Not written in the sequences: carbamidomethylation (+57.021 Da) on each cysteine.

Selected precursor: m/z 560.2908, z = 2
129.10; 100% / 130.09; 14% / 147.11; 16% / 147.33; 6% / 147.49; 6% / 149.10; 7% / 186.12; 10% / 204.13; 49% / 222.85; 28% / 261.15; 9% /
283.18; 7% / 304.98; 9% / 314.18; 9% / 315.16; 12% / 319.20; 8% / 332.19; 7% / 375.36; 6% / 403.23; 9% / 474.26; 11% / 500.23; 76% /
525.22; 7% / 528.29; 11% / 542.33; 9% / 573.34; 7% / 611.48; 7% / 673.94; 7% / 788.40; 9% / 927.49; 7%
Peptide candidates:
#1 KAM[Oxidation]EAVAAQGK 99%
PTMs: oxidation on M3 | Molecular formula: C46H82N14O16S | Precursor error: -7.4 ppm | Backbone bonds with an ion: 6 of 10 | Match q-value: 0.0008 | Neutral mass: 1118.567 Da
Assignments:
- 129.10: y1-H2O
- 130.09: y1-NH3
- 147.11: y1
- 186.12: y2-H2O
- 204.13: y2
- 283.18: b3-CH4SO
- 314.18: y3-H2O
- 315.16: y3-NH3
- 332.19: y3
- 403.23: y4
- 474.26: y5
- 573.34: y6
- 788.40: b8

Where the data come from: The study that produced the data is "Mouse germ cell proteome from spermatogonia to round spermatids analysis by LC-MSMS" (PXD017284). The sample was prepared from Mus musculus. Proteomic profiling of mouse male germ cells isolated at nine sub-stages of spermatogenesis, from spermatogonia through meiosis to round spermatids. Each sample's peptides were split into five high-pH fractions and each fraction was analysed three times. Sample conditions: material: male germ cells; fraction: fraction 2. Protease: trypsin. The spectra come from Q Exactive HF, and fragmentation was by HCD.